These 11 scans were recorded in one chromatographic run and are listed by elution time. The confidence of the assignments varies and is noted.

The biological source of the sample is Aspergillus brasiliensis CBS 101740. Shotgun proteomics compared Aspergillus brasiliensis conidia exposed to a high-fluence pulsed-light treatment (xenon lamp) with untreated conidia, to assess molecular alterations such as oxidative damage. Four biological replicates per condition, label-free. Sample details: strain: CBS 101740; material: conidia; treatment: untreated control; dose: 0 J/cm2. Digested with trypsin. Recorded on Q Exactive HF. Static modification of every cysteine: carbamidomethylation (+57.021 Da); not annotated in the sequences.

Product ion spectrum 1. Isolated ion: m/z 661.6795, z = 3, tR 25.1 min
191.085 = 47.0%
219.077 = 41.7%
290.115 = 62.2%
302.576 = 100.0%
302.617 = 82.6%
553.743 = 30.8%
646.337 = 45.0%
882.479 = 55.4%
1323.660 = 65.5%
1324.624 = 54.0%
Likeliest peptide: no peptide assigned

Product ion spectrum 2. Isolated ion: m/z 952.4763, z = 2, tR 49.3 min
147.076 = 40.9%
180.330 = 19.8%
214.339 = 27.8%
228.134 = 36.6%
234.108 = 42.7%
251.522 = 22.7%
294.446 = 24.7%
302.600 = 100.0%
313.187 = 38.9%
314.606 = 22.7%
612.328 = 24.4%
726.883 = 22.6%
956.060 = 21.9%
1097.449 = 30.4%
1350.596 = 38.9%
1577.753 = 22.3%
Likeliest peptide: GLGVGDLVEKNEAQASTSQ isolated at M+1 (60%)
Peak assignments:
234.108,y2
147.076,y1
228.134,b3
612.328,b7

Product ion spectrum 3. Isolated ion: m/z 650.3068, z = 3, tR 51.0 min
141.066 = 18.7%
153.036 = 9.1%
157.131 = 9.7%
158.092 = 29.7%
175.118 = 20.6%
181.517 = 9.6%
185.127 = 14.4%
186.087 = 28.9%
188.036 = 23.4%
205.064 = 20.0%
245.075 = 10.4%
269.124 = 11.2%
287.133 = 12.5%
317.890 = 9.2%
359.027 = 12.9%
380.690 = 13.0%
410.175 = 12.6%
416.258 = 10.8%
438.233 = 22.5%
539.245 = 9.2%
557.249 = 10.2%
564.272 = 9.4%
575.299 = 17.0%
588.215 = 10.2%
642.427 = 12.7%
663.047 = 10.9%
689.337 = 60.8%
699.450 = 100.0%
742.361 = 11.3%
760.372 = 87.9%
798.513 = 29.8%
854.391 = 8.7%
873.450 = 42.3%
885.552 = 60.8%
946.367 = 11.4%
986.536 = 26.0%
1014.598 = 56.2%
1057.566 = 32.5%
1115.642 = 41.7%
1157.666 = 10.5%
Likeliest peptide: GM[+15.9949]NDEETVALIAGGHSFGK (90%)
Peak assignments:
760.372,y8
689.337,y7
873.450,y9
1057.566,y11
186.087,internal AGG
986.536,y10
438.233,y4
205.064,b2
141.066,b2-CH4SO
575.299,y5
380.690,y8²⁺
742.361,y8-H2O

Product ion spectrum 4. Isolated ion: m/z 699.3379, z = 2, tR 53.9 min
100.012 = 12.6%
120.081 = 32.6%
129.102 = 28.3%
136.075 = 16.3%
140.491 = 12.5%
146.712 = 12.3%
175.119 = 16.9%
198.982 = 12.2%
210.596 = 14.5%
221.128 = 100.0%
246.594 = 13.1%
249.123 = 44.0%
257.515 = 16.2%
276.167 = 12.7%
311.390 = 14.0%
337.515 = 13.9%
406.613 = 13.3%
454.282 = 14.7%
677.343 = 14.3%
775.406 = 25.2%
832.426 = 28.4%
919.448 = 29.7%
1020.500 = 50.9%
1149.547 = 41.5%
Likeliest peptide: TFETSGPSLW[+15.9949]TR (70%); or TFETSGP[+15.9949]SLWTR (5%)
The doubt is over which residue is modified.
Peak assignments under the best match:
221.128,a2
1020.500,y9
249.123,b2
1149.547,y10
120.081,imm(F)
919.448,y8
832.426,y7
775.406,y6
175.119,y1
276.167,y2

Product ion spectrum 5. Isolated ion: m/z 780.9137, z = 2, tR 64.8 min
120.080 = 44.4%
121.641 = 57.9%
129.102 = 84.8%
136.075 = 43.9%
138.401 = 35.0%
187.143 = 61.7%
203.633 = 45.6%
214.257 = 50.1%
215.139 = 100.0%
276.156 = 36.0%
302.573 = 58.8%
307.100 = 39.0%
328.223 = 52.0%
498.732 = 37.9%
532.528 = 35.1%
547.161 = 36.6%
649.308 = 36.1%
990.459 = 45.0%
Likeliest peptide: TLLELGVDASAVDEK isolated at M+1 (85%)
Peak assignments:
215.139,b2
129.102,y1-H2O
187.143,a2
328.223,b3
990.459,y10
276.156,y2

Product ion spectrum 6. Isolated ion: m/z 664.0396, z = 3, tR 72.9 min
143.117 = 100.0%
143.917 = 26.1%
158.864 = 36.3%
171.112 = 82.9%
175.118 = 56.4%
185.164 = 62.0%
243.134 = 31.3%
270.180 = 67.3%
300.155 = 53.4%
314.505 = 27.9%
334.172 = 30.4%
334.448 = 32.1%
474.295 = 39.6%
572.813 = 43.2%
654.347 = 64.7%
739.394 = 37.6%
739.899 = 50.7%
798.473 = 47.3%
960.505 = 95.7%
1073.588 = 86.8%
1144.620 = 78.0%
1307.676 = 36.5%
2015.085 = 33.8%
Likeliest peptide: GLVLEGLYALNEDKVSIR isolated at M+1 (99%)
Peak assignments:
143.117,a2
960.505,y8
1073.588,y9
171.112,b2
1144.620,y10
270.180,b3
654.347,y11²⁺
175.118,y1
300.155,internal LEG
739.899,y13²⁺+i
572.813,y10²⁺
474.295,y4
739.394,y13²⁺
1307.676,y11
243.134,internal LE
334.172,internal GLY

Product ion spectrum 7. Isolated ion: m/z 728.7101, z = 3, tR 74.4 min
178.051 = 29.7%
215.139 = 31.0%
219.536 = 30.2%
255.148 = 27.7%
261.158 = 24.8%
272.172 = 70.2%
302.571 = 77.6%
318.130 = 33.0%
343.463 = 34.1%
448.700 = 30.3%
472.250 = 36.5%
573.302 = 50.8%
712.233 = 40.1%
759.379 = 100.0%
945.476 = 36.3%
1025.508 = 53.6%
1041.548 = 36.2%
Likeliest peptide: NATLAAIKEYYSVWTAEPR isolated at M+1 (90%)
Peak assignments:
759.379,y6
272.172,y2
573.302,y5
472.250,y4
945.476,y8
215.139,internal TL
255.148,y2-NH3

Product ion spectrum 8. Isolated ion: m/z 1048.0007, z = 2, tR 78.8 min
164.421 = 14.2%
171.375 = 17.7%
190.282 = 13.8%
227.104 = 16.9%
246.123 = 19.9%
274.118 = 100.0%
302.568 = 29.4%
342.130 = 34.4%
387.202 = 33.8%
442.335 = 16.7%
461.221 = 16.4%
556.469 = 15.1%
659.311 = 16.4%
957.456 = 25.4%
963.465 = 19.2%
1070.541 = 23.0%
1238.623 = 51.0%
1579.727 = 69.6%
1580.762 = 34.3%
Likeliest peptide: SWLEPEDPALANITETTAH (90%)
Peak assignments:
274.118,b2
1238.623,y12
342.130,internal PED
387.202,b3
957.456,y9
1070.541,y10
246.123,a2
227.104,internal EP
659.311,y6

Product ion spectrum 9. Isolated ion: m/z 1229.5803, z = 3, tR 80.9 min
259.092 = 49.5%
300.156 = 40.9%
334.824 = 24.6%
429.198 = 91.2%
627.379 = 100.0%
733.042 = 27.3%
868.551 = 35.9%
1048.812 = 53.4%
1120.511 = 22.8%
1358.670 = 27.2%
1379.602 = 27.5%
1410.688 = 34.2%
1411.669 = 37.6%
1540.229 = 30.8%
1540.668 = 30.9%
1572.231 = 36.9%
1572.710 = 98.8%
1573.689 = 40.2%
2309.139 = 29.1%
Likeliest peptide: GLEEIPEGQIESNYDEVTDSFDSM[+15.9949]DLKPELLR isolated at M+2 (55%)
Peak assignments:
627.379,y5
429.198,b4
300.156,b3
1572.231,y27²⁺
868.551,y7
1540.229,y27-CH4SO²⁺

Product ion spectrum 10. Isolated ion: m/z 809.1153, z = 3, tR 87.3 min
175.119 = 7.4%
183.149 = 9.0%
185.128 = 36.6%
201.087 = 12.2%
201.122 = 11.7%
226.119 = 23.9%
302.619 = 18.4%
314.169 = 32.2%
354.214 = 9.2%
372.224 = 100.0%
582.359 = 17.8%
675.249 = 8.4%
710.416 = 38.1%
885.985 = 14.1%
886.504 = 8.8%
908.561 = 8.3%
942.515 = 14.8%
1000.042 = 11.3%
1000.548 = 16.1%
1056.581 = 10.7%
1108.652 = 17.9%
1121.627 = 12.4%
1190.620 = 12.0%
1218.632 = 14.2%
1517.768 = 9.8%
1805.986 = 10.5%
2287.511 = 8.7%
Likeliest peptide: no confident match

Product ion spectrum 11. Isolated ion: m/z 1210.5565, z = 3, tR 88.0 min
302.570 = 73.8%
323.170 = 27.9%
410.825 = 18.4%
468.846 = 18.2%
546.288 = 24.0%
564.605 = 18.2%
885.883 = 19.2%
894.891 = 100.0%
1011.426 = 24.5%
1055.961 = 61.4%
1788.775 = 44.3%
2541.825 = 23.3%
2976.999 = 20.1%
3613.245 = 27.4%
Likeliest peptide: ITVPTESFFN[+0.9840]FFSPPQPPTDDDDTVATDIEER isolated at M+1 (40%); or ITVPTESFFNFFSPPQPPTDDDDTVATDIEER isolated at M+2 (15%)
Deamidation and a 13C precursor both add about 1 Da.
Peak assignments under the best match:
894.891,y16²⁺
1055.961,y19²⁺
1788.775,y16
323.170,internal PPQ
546.288,y4
885.883,y16-H2O²⁺